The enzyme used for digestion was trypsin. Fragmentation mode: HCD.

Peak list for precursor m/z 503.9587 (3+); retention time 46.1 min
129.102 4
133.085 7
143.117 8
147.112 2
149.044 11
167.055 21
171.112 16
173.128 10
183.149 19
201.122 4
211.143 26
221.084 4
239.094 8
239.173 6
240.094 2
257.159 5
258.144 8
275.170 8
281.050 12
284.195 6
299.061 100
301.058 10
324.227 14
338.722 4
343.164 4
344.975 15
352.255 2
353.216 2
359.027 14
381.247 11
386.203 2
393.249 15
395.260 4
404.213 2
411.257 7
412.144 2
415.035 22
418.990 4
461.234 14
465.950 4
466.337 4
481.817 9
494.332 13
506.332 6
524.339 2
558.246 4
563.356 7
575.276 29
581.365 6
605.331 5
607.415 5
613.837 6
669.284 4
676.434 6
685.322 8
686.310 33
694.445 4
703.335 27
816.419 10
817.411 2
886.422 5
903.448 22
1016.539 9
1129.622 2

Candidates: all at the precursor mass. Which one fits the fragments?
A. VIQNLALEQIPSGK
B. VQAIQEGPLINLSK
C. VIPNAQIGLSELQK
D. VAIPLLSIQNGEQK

VAIPLLSIQNGEQK, listed as D. Number of matched b and y ions: 1 for A, 1 for B, 2 for C and 17 for D.

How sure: 99%
Peak assignments:
| m/z | ion |
|---|---|
| 129.102 | y1-H2O |
| 143.117 | a2 |
| 147.112 | y1 |
| 171.112 | b2 |
| 173.128 | LS-CO internal |
| 183.149 | IP-CO internal |
| 201.122 | LS internal |
| 211.143 | IP internal |
| 257.159 | y2-H2O |
| 258.144 | y2-NH3 |
| 275.170 | y2 |
| 284.195 | b3 |
| 324.227 | IPL internal |
| 343.164 | y6-H2O++ |
| 381.247 | b4 |
| 386.203 | y3-H2O |
| 404.213 | y3 |
| 411.257 | PLLS internal |
| 461.234 | y4 |
| 466.337 | a5 |
| 494.332 | b5 |
| 524.339 | PLLSI internal |
| 558.246 | y5-NH3 |
| 575.276 | y5 |
| 605.331 | y11-NH3++ |
| 607.415 | b6 |
| 613.837 | y11++ |
| 676.434 | b7-H2O |
| 685.322 | y6-H2O |
| 686.310 | y6-NH3 |
| 694.445 | b7 |
| 703.335 | y6 |
| 816.419 | y7 |
| 886.422 | y8-NH3 |
| 903.448 | y8 |
| 1016.539 | y9 |
| 1129.622 | y10 |